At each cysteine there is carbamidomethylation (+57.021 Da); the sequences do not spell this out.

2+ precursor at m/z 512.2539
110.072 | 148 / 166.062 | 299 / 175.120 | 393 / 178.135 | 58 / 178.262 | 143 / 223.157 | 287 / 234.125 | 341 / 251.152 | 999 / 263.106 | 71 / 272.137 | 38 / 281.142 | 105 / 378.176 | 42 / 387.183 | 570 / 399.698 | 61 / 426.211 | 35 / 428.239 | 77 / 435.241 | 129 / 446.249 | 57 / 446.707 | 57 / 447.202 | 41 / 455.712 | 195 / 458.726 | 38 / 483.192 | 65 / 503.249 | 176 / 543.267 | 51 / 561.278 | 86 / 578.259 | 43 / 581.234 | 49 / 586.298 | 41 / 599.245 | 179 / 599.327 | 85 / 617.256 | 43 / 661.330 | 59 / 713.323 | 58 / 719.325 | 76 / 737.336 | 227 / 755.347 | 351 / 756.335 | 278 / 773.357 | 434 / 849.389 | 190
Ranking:
  LHPDDRDR (prob. 99%)
PTMs: none
Elemental formula: C41H66N16O15
Calculated mass: 1022.4894 Da
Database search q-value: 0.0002
Source protein: Sensory box/GGDEF family protein (RHE_CH00976, Q2KBJ9)
Measured neutral mass: 1022.493 Da
Residues whose order the peaks leave open: P3-D4, R6-D7
Matched peaks: 175.120: y1, 446.249: y3, 561.278: y4, 281.142: y4++, 773.357: y6, 387.183: y6++, 455.712: y7++, 251.152: b2, 578.259: b5, 849.389: b7, 272.137: y2-H2O, 428.239: y3-H2O, 543.267: y4-H2O, 755.347: y6-H2O, 756.335: y6-NH3, 378.176: y6-H2O++, 446.707: y7-H2O++, 447.202: y7-NH3++, 223.157: a2, 503.249: precursor-H2O++, 599.245: int(PDDRD), 110.072: immonium H

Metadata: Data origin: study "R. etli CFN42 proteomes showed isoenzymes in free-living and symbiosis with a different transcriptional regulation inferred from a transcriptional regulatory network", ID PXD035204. The origin of the sample is Rhizobium etli CFN 42. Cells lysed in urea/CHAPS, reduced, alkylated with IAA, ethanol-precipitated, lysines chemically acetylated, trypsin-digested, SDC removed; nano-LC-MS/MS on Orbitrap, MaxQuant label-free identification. Sample conditions: strain: CFN42; material: bacteroids from root nodules; setting: symbiosis with Phaseolus vulgaris; time: 18 days post-inoculation. Peptides were produced with trypsin as the protease. Instrument: LTQ (fragmentation by HCD).